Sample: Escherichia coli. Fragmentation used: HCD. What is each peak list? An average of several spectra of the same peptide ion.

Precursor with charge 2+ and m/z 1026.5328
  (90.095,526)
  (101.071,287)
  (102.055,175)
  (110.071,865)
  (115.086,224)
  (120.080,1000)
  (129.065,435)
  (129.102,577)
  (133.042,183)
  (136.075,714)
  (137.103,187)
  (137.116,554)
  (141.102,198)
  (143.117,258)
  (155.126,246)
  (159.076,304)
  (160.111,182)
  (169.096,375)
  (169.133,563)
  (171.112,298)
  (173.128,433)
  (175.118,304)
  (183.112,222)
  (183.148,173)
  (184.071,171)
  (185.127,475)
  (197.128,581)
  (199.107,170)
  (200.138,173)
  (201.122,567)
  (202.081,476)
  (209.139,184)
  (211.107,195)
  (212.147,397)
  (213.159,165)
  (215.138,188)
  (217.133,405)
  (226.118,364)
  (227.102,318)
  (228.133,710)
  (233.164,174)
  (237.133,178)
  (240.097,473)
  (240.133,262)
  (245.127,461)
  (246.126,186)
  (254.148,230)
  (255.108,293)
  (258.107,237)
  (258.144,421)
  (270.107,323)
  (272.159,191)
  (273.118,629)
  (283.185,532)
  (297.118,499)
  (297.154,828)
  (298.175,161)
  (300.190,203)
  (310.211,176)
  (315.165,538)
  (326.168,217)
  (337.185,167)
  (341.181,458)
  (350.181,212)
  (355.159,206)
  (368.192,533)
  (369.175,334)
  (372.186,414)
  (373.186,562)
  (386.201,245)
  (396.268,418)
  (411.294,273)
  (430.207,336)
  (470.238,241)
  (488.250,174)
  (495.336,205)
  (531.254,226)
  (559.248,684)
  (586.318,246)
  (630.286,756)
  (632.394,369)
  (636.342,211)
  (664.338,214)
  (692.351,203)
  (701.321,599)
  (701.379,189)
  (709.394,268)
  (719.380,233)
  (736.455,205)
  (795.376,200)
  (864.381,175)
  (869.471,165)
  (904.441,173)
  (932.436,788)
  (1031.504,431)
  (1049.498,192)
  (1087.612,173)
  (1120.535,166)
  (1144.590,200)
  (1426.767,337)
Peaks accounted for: immonium F at 120.080, immonium H at 110.071, b3-H2O at 297.154, b2 at 228.133, b3 at 315.165, b4-H2O at 368.192, y3-H2O at 258.144, b4-NH3 at 369.175, immonium Q at 101.071, b4 at 386.201, b2-NH3 at 211.107, y19-NH3++ at 904.441, a2 at 200.138, y8 at 869.471
Best match: LNSAVF(deam)PGGQGGPLMHVIAGK(deam) [60%]